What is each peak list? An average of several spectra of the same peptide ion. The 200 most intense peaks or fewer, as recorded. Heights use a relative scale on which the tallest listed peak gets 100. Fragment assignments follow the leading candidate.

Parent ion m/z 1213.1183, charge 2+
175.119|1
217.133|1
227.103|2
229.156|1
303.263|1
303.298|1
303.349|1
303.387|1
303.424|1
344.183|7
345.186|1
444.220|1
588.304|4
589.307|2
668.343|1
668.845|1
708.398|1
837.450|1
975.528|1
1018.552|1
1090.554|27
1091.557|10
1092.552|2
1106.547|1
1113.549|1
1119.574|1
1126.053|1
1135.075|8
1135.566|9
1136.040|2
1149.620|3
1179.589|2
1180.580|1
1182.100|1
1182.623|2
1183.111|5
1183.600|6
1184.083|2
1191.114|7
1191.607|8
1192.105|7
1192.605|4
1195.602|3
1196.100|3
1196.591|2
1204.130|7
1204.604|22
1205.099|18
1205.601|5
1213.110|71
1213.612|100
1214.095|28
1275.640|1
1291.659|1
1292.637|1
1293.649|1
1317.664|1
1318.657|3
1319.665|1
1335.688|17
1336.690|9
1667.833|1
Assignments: 175.119: y1 +R | 708.398: y6 | 837.450: y7 +E | 1335.688: y11 | 668.343: y11++ | 1106.547: y19++ | 444.220: b4 | 975.528: b9 | 1090.554: b10 +D | 1318.657: b12 +PM | 1126.053: b20++ | 1317.664: y11-H2O | 1204.130: parent-H2O++ | 1204.604: parent-NH3++ | 1213.110: parent++ | 668.845: y11++ 13C | 1091.557: b10 13C | 1092.552: b10 13C2 | 1205.099: parent-NH3++ 13C | 1205.601: parent-NH3++ 13C2 | 1213.612: parent++ 13C | 1214.095: parent++ 13C2 | 1319.665: b12 13C | 1336.690: y11 13C
Peptide matches:
  GRTEVAVVYDPMRNELFTATR (0.90)
Mods: none; Calculated mass: 2424.2220 Da; Intensity explained: 76%; From protein: Nus factor SuhB (suhB, P0ADG4); Position in protein: 109-129; Taxon: Escherichia coli; Order taken from the database: G1-R2, T3-E4, V5-Y9, P11-M12, R13-N14, L16-T20

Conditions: The analysed material came from Escherichia coli. The spectra were recorded with HCD fragmentation.